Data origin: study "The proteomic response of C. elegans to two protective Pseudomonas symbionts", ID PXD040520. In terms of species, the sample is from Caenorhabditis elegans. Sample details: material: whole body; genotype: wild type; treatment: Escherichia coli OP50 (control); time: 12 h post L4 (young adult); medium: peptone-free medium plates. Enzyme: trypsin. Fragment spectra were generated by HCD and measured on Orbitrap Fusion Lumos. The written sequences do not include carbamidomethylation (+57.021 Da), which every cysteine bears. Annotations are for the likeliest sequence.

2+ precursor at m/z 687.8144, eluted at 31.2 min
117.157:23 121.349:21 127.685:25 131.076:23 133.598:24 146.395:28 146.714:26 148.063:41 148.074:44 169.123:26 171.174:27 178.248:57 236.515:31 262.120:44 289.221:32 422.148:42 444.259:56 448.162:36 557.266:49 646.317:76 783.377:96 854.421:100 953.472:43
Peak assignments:
b2 262.120
b3 422.148
y4 444.259
y10^2 557.266
y6 646.317
y7 783.377
y8 854.421
y9 953.472
Putative peptide: FNCVAHSDTPAR
Estimated confidence: confident
Calculated mass: 1373.6146 Da | Precursor mass error: -0.3 ppm | Protein match: Basement membrane proteoglycan (unc-52, Q06561) | Residues: 1812-1823 | Measured neutral mass: 1373.614 Da